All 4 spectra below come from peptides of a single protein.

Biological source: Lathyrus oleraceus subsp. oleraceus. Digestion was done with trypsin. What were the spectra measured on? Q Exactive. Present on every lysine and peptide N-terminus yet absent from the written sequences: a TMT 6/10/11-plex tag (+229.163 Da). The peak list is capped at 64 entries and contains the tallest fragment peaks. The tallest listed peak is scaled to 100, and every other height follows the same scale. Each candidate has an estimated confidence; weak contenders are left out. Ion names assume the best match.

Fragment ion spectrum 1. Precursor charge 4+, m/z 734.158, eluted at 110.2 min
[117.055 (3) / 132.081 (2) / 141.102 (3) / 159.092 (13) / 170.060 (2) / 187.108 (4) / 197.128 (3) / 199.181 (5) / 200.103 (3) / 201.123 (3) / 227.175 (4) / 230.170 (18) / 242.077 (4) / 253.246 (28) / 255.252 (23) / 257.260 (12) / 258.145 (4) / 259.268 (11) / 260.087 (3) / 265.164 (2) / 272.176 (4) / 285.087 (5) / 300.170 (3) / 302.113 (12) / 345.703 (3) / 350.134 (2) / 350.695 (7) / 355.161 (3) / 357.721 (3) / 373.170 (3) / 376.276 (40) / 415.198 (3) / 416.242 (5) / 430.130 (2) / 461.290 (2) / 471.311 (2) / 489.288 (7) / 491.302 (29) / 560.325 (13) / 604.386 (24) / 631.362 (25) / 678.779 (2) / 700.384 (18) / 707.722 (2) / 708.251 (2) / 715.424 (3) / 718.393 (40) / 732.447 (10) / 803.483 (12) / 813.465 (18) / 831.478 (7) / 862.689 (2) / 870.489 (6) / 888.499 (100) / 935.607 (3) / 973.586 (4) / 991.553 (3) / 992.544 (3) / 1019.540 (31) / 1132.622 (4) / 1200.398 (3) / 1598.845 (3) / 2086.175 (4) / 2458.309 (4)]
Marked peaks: 159.09 is imm W, 199.18 is internal IL-CO, 200.10 is internal AQ, 201.12 is internal SL, 227.18 is internal IL, 230.17 is intact tag, 242.08 is internal DSG-H2O, 258.15 is internal SLG, 260.09 is internal DSG, 272.18 is internal LW-CO, 300.17 is internal LW, 302.11 is internal WD, 357.72 is y4-H2O²⁺, 373.17 is internal DSGL, 376.28 is y1, 415.20 is internal LWD, 461.29 is a3, 489.29 is b3, 491.30 is y2, 560.33 is b4, 604.39 is y3, 631.36 is b5, 700.38 is b6-H2O, 715.42 is y4-NH3, 718.39 is b6, 732.45 is y4, 803.48 is y5, 813.47 is b7-H2O, 831.48 is b7, 870.49 is b8-H2O, 888.50 is b8, 973.59 is y7, 1019.54 is b9, 1132.62 is b10
Assignment: TSAAASLGMILLWDVDSGLAQLDK (confidence 99%)

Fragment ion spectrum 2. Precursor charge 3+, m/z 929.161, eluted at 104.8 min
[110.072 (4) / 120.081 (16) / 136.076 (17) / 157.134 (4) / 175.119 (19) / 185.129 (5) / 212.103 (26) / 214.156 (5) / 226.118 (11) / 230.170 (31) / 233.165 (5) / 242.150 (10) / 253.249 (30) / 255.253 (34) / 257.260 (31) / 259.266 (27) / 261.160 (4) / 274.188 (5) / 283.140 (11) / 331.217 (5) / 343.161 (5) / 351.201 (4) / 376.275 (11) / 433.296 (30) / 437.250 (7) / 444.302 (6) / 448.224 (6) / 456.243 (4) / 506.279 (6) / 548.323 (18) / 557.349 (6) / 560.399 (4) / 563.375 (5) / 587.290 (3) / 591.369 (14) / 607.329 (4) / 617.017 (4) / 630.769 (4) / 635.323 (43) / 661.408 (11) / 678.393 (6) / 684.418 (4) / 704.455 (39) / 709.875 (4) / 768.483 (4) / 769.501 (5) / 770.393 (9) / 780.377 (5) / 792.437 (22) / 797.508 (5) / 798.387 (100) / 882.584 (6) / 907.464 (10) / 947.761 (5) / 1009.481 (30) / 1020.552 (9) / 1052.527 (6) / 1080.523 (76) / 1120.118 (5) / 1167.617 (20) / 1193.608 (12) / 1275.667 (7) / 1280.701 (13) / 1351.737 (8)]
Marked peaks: 120.08 is imm F, 136.08 is imm Y, 157.13 is internal AL-CO, 175.12 is y1, 185.13 is internal AL, 212.10 is internal PN, 214.16 is internal LQ-CO, 230.17 is intact tag, 233.17 is internal LF-CO, 242.15 is internal LQ, 261.16 is internal LF, 274.19 is y2, 283.14 is internal PNA, 343.16 is internal LDN, 437.25 is y3, 456.24 is internal LDNL, 506.28 is b2, 607.33 is a3, 635.32 is b3, 678.39 is y5, 770.39 is a4, 780.38 is b4-H2O, 792.44 is y6, 798.39 is b4, 907.46 is y7, 1009.48 is b6, 1020.55 is y8, 1052.53 is a7, 1080.52 is b7, 1167.62 is y9, 1193.61 is b8, 1280.70 is y10, 1351.74 is y11
Assignment: FEEYPNALQIALFLDNLQYVR (confidence 99%)

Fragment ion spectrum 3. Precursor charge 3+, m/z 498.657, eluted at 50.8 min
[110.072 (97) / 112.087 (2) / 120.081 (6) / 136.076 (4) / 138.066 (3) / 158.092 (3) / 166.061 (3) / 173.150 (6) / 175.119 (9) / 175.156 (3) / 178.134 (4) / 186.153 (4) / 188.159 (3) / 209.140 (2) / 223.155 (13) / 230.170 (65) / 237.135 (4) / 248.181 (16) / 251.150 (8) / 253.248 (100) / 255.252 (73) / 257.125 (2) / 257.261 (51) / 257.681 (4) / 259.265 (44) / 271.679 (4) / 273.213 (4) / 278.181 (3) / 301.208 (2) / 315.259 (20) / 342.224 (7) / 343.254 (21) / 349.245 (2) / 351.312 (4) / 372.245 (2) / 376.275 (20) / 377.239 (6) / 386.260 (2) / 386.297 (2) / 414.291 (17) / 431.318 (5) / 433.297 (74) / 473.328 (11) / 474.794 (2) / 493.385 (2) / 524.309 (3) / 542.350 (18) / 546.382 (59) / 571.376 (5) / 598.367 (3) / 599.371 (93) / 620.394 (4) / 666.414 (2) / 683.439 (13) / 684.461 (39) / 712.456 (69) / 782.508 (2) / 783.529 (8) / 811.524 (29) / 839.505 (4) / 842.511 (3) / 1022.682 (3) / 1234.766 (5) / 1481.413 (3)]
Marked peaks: 110.07 is imm H, 209.14 is internal VH-CO, 223.16 is internal HL-CO, 230.17 is intact tag, 237.14 is internal VH, 251.15 is internal HL, 257.13 is internal AQG, 315.26 is a1, 342.22 is y4²⁺, 343.25 is b1, 376.28 is y1, 386.30 is a2, 414.29 is b2, 433.30 is y2, 474.79 is b7²⁺, 542.35 is b3, 546.38 is y3, 571.38 is a4, 599.37 is b4, 666.41 is y4-NH3, 683.44 is y4, 684.46 is a5, 712.46 is b5, 782.51 is y5, 783.53 is a6, 811.52 is b6
Assignment: IAQGLVHLGK (confidence 99%)

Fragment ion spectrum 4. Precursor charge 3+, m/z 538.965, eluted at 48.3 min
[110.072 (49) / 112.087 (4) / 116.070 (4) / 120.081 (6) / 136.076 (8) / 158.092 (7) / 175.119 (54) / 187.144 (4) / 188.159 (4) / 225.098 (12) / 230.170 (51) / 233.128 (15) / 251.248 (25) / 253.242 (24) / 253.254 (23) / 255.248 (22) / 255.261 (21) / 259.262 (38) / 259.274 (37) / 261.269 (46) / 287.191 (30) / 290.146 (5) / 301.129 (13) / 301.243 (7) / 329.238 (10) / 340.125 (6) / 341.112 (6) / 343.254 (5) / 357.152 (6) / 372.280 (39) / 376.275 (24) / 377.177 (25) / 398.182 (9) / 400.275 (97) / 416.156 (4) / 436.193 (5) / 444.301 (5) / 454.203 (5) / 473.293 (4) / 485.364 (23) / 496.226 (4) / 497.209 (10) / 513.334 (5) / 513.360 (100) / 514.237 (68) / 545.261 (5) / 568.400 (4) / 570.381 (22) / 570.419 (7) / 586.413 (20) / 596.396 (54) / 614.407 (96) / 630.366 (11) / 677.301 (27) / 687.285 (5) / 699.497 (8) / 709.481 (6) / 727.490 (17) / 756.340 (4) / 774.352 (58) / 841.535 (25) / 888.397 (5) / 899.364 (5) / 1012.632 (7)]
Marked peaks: 110.07 is imm H, 112.09 is imm R-NH3, 136.08 is imm Y, 158.09 is y1-NH3, 175.12 is y1, 225.10 is internal HS, 230.17 is intact tag, 287.19 is b1, 290.15 is y2, 301.13 is internal YH, 340.13 is internal HSD, 372.28 is a2, 377.18 is y3, 398.18 is internal PYH, 400.28 is b2, 485.36 is a3, 496.23 is y4-H2O, 497.21 is y4-NH3, 513.36 is b3, 514.24 is y4, 586.41 is a4, 596.40 is b4-H2O, 614.41 is b4, 677.30 is y5, 699.50 is a5, 709.48 is b5-H2O, 727.49 is b5, 756.34 is y6-H2O, 774.35 is y6, 841.54 is b6, 888.40 is y7
Assignment: GLLTLNPYHSDR (confidence 99%)

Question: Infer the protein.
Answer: 26S proteasome non-ATPase regulatory subunit 2 homolog (KIW84_073756, A0A9D4VQC8, Pisum sativum).

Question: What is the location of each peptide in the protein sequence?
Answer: FEEYPNALQIALFLDNLQYVR (248-268), TSAAASLGMILLWDVDSGLAQLDK (408-431), IAQGLVHLGK (741-750), GLLTLNPYHSDR (751-762).

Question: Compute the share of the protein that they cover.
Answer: 8% (67 of 886 residues).